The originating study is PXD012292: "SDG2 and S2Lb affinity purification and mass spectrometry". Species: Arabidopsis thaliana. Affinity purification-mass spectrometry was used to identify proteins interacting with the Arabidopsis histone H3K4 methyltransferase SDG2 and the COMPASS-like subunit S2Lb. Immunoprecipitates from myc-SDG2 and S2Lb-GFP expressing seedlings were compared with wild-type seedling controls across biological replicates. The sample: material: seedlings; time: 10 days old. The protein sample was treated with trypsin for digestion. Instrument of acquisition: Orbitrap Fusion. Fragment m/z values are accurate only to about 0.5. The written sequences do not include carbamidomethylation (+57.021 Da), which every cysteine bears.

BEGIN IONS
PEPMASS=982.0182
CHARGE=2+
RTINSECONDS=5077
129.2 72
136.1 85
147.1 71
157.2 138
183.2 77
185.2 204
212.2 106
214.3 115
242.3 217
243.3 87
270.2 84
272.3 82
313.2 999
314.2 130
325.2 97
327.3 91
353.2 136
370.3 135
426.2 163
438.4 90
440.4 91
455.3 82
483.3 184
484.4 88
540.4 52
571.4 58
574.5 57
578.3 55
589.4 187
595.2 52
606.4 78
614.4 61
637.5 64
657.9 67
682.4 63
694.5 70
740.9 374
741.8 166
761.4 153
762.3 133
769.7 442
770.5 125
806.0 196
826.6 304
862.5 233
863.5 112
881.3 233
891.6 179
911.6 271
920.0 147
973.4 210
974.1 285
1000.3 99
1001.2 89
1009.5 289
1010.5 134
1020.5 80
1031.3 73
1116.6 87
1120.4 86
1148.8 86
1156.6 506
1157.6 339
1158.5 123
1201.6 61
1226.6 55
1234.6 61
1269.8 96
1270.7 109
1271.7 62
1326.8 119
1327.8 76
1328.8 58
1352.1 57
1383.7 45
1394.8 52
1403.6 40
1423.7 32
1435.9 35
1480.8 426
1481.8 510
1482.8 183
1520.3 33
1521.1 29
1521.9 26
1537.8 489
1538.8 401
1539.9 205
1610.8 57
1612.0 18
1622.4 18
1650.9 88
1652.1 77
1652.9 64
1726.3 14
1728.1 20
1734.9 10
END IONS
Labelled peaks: [(147.1, "y1"), (589.4, "y6"), (761.4, "y8"), (862.5, "y9"), (1009.5, "y10"), (1156.6, "y11"), (1269.8, "y12"), (1326.8, "y13"), (1383.7, "y14"), (1480.8, "y15"), (740.9, "y15^2+"), (1537.8, "y16"), (769.7, "y16^2+"), (1650.9, "y17"), (185.2, "b2"), (313.2, "b3"), (426.2, "b4"), (483.3, "b5"), (637.5, "b7"), (694.5, "b8"), (129.2, "y1-18"), (571.4, "y6-18"), (157.2, "a2"), (455.3, "a5"), (973.4, "parent-18^2+"), (863.5, "y9 isotope"), (1010.5, "y10 isotope"), (1157.6, "y11 isotope"), (1327.8, "y13 isotope"), (1538.8, "y16 isotope")]
Call: AIQIGPGGIFFTGDGTGQVK (99%)
Modifications: none | Error: +0.4 ppm | Share of listed intensity explained: 50% | Bonds covered: 13 of 19 | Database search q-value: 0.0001 | Observed mass: 1962.022 Da